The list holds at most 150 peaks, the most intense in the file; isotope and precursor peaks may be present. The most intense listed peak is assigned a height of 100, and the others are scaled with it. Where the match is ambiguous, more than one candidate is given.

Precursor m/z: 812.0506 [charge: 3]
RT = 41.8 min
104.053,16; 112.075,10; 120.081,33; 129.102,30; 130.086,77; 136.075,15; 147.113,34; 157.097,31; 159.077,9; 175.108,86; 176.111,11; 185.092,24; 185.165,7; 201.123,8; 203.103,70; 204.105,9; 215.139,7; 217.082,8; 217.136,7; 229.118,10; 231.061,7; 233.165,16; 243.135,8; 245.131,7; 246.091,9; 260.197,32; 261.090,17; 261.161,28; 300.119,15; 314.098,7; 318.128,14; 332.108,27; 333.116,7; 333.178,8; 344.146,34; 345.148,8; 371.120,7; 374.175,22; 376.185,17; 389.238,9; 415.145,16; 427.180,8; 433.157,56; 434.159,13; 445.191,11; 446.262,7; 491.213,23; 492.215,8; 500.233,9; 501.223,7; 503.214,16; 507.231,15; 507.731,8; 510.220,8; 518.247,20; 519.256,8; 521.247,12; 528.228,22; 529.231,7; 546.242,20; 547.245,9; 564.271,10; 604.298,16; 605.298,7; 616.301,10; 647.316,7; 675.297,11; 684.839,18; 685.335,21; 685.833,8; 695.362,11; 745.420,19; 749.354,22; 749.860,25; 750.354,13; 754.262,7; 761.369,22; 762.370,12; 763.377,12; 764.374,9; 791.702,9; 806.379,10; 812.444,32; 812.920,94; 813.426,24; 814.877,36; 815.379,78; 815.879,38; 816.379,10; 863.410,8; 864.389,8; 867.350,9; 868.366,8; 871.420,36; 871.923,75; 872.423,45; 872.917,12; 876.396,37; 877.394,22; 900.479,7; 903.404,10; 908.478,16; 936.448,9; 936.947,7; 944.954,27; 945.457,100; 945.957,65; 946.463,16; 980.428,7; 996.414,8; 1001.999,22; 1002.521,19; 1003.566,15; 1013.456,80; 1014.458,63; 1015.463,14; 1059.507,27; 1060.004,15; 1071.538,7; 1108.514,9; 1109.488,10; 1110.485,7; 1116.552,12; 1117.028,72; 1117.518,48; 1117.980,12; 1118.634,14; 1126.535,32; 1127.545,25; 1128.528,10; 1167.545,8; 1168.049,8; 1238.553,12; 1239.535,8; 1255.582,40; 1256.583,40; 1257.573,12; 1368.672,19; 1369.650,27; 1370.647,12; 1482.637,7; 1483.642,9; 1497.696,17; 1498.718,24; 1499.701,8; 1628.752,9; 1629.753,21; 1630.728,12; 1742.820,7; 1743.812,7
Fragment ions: M immonium = 104.053 | F immonium = 120.081 | y1-H2O = 129.102 | y1-NH3 = 130.086 | y1 = 147.113 | a2 = 175.108 | a2 iso1 = 176.111 | b2-H2O = 185.092 | int(DL-CO) = 201.123 | b2 = 203.103 | b2 iso1 = 204.105 | int(EI-CO) = 215.139 | int(TD) = 217.082 | int(LM-CO) = 217.136 | int(DL) = 229.118 | int(DD) = 231.061 | int(LF-CO) = 233.165 | int(EI) = 243.135 | int(LM) = 245.131 | y2 = 260.197 | int(ME) = 261.090 | int(LF) = 261.161 | b3-H2O = 300.119 | int(TDD-H2O) = 314.098 | b3 = 318.128 | int(TDD) = 332.108 | int(DDL) = 344.146 | int(DDL) iso1 = 345.148 | int(LME) = 374.175 | int(DLF) = 376.185 | y3 = 389.238 | b4-H2O = 415.145 | b4 = 433.157 | b4 iso1 = 434.159 | int(TDDL) = 445.191 | int(DDLF) = 491.213 | int(DDLF) iso1 = 492.215 | int(EEEL) = 501.223 | int(MEIE) = 503.214 | y8++ = 507.231 | y8++ iso1 = 507.731 | a5 = 518.247 | int(FLME) = 521.247 | b5-H2O = 528.228 | b5-H2O iso1 = 529.231 | b5 = 546.242 | b5 iso1 = 547.245 | b6-H2O = 675.297 | y11++ = 684.839 | y11++ iso1 = 685.335 | y11++ iso2 = 685.833 | y12++ = 749.354 | y12++ iso1 = 749.860 | y6 = 761.369 | y6 iso1 = 762.370 | y13++ = 814.877 | y14++ = 871.420 | y7 = 876.396 | y7 iso1 = 877.394 | y15-NH3++ = 936.448 | y15-NH3++ iso1 = 936.947 | y15++ = 944.954 | y8 = 1013.456 | y8 iso1 = 1014.458 | y8 iso2 = 1015.463 | y9 = 1126.535 | y9 iso1 = 1127.545 | y10-NH3 = 1238.553 | y10 = 1255.582 | y10 iso1 = 1256.583 | y11 = 1368.672 | y12 = 1497.696 | y13 = 1628.752
First choice: TTDDLFLMEIEIHDNEEELK (prob. 0.99)
Precursor error: +1.7 ppm; Explained intensity: 53%; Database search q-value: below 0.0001; From protein: Quinol:cytochrome c oxidoreductase membrane protein (Celly_1859, F0RCI5); Position in protein: 138-157

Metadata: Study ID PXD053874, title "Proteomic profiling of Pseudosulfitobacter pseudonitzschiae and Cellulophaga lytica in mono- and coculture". Species in the dataset: Cellulophaga lytica and Pseudosulfitobacter pseudonitzschiae. Sample conditions: material: cells from agar colonies; medium: RMAR agar (1.2% agar). Protein cleavage by trypsin. Fragmentation was carried out by HCD, with Orbitrap Exploris 480 as the instrument.